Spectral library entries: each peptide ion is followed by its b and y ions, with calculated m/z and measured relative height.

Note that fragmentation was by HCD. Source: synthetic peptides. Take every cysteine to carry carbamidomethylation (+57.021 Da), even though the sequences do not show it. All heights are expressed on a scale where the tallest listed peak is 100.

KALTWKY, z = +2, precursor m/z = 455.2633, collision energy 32
182.081	85	y1
200.139	20	b2
299.155	5	y4(2+)
310.176	100	y2
313.223	30	b3
414.271	20	b4
496.255	30	y3
597.303	25	y4
600.350	50	b5
710.387	25	y5
728.445	20	b6
781.424	40	y6

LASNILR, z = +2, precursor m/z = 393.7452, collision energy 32
175.119	23	y1
185.128	19	b2
288.203	8	y2
386.203	3	b4
401.287	9	y3
515.330	15	y4
602.362	100	y5
673.399	65	y6

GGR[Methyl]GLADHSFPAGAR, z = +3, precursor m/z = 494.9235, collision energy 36
175.119	17	y1
236.137	11	y5(2+)
285.167	2	b3
303.178	5	y3
309.672	3	y6(2+)
374.215	12	y4
389.701	40	b8(2+)
433.217	28	b9(2+)
455.272	2	b5
471.267	100	y5
506.752	4	b10(2+)
526.310	7	b6
618.336	31	y6
641.337	75	b7
705.368	37	y7
778.395	2	b8

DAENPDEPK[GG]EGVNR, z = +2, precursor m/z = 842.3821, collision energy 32
175.119	5	y1
187.071	29	b2
289.162	9	y2
316.114	27	b3
388.230	3	y3
430.157	13	b4
445.252	23	y4
457.246	17	y7(2+)
574.294	17	y5
627.807	71	y10(2+)
642.237	3	b6
684.829	9	y11(2+)
771.279	3	b7
784.869	3	y13(2+)
816.432	4	y6
913.485	100	y7
1042.528	33	y8
1157.555	18	y9
1254.607	91	y10
1368.650	10	y11
1497.693	3	y12

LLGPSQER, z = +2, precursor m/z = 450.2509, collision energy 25
175.119	1	y1
227.175	26	b2
284.197	6	b3
308.656	13	y5(2+)
337.167	25	y6(2+)
393.709	10	y7(2+)
432.220	1	y3
519.252	4	y4
616.305	13	y5
673.326	100	y6
786.410	8	y7

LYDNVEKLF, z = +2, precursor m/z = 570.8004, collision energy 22
166.086	48	y1
277.155	41	b2
279.170	15	y2
392.182	14	b3
407.265	10	y3
431.719	4	b7(2+)
432.727	1	y7(2+)
488.261	14	b8(2+)
506.225	7	b4
514.258	10	y8(2+)
536.308	31	y4
605.293	15	b5
635.376	10	y5
734.336	10	b6
749.419	18	y6
862.430	25	b7
864.446	100	y7
975.515	49	b8
1027.510	20	y8